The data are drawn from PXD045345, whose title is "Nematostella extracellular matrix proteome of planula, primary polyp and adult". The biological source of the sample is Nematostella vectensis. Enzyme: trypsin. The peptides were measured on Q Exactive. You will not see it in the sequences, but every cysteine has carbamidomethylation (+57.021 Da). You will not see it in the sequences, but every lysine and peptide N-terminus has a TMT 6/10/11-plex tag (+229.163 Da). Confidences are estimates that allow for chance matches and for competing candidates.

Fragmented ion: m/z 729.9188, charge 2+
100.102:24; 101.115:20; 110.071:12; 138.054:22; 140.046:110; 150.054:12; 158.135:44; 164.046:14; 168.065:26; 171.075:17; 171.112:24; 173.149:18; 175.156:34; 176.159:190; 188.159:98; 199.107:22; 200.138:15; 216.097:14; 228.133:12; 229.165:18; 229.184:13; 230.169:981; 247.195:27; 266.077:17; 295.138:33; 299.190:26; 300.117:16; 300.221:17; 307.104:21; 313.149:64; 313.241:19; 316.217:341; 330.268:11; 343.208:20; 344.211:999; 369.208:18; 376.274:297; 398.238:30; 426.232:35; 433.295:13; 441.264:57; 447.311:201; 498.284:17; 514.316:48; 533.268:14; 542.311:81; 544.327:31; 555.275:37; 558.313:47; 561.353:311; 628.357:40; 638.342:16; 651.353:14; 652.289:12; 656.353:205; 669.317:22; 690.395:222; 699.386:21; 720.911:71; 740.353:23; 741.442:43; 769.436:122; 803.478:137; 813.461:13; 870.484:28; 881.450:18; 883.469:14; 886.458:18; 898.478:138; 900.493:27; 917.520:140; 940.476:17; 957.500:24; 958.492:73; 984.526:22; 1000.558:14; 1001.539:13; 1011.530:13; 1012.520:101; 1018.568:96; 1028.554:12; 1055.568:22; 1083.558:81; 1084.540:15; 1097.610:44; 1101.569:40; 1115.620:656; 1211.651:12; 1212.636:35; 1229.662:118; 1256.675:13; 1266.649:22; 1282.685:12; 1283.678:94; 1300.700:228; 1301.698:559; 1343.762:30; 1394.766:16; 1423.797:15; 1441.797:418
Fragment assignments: 376.27 y1+ | 447.31 y2+ | 561.35 y3+ | 690.40 y4+ | 803.48 y5+ | 917.52 y6+ | 1018.57 y7+ | 1115.62 y8+ | 558.31 y8++ | 344.21 b1+ | 441.26 b2+ | 542.31 b3+ | 656.35 b4+ | 769.44 b5+ | 898.48 b6+ | 1012.52 b7+ | 1083.56 b8+ | 544.33 y3-NH3+ | 900.49 y6-NH3+ | 1000.56 y7-H2O+ | 1001.54 y7-NH3+ | 1097.61 y8-H2O+ | 638.34 b4-H2O+ | 881.45 b6-NH3+ | 316.22 a1+ | 514.32 a3+ | 628.36 a4+ | 741.44 a5+ | 870.48 a6+ | 984.53 a7+ | 1055.57 a8+ | 720.91 precursor-H2O++ | 171.11 internal PT-CO | 199.11 internal PT | 200.14 internal NL-CO | 216.10 internal TN | 228.13 internal NL | 295.14 internal PTN-H2O | 313.15 internal PTN | 426.23 internal PTNL | 555.28 internal PTNLE | 669.32 internal PTNLEN | 230.17 tag ion
Hits: {"NPTNLENAK": 0.99}
Mass error: -0.9 ppm
Bond coverage: 8 of 8
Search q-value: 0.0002
Source protein: ATP-dependent (S)-NAD(P)H-hydrate dehydratase (v1g162096, A7RRZ8)
Neutral mass: 1457.823 Da